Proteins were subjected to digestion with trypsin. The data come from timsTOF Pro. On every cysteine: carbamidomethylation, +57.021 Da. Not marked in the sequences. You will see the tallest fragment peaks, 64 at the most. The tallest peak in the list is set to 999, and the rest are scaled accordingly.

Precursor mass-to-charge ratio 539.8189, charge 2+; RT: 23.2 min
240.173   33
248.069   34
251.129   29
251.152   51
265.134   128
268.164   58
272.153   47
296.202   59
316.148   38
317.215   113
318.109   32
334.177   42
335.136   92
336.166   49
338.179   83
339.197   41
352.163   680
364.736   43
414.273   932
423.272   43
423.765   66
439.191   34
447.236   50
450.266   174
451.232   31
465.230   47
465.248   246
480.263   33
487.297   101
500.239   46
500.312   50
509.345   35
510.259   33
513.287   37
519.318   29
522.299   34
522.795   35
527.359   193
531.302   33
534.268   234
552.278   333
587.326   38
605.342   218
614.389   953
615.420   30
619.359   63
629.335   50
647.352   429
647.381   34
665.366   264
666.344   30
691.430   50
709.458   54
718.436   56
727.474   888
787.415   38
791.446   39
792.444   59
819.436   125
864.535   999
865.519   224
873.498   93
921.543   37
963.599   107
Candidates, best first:
1. DVHISLPGLK (99%)
Modifications: none
Molecular formula: C49H83N13O14
Theoretical neutral mass: 1077.6182 Da
Precursor mass error: +4.6 ppm
Share of listed intensity explained: 73%
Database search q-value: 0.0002
What each peak is:
864.535  y8
614.389  y6
414.273  y4
727.474  y7
352.163  b3
647.352  b6-H2O
552.278  b5
665.366  b6
465.248  b4
534.268  b5-H2O
527.359  y5
819.436  b8
317.215  y3
963.599  y9
423.765  y8-H2O++
268.164  int LPG
709.458  y7-H2O
251.152  int HI
447.236  b4-H2O
791.446  a8
531.302  precursor-NH3++